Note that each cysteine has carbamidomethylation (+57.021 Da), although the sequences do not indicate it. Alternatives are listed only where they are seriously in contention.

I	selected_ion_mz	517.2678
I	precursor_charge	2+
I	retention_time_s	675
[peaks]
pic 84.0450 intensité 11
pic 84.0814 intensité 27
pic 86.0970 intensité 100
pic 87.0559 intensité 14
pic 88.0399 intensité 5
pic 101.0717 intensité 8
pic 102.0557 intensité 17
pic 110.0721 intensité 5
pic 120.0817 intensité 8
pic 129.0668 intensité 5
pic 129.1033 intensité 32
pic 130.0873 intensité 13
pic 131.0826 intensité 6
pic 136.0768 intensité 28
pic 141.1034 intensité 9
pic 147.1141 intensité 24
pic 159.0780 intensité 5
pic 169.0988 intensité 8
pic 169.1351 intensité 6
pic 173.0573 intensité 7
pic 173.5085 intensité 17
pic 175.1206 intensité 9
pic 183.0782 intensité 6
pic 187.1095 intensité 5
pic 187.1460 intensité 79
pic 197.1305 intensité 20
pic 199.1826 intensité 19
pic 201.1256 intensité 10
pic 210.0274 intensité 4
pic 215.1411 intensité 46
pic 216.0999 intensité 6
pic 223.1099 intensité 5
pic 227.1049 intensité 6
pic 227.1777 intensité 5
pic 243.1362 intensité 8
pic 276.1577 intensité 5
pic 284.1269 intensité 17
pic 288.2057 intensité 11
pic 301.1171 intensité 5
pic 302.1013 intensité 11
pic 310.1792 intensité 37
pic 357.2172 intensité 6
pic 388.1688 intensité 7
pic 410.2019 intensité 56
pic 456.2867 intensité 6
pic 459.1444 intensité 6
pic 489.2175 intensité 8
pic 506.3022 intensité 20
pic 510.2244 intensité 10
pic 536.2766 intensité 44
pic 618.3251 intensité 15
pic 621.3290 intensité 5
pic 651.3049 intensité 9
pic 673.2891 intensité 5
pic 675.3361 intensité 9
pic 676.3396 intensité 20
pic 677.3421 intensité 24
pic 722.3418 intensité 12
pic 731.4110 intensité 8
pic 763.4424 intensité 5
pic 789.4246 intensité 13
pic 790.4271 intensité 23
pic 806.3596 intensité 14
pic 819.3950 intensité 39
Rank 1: TLPADPEYK, 99%
PTMs: none
Formula: C47H72N10O16
Theoretical neutral mass: 1032.5128 Da
Error: +8.0 ppm
Bond coverage: 6 of 8
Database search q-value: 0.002
Protein: Uncharacterized protein YNL134C (YNL134C, P53912)
Protein positions: 312-320
Order taken from the database: T1-L2, P6-E7
Assigned peaks: 147.1141 y1, 310.1792 y2, 536.2766 y4, 651.3049 y5, 722.3418 y6, 819.3950 y7, 410.2019 y7^2, 215.1411 b2, 129.1033 y1-H2O, 130.0873 y1-NH3, 197.1305 b2-H2O, 187.1460 a2, 141.1034 PA-CO internal, 169.0988 PA internal, 227.1049 PE internal, 284.1269 PAD internal, 510.2244 PADPE internal, 673.2891 PADPEY internal, 84.0450 imm(E-H2O), 84.0814 imm(K-NH3), 86.0970 imm(L/I), 88.0399 imm(D), 102.0557 imm(E), 136.0768 imm(Y)

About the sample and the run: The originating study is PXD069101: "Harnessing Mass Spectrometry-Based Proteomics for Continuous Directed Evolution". organism=Saccharomyces cerevisiae. Sample details: method: nano C18 LC, Orbitrap Fusion DDA, label-free. The protease used was trypsin. Note that fragmentation was by HCD.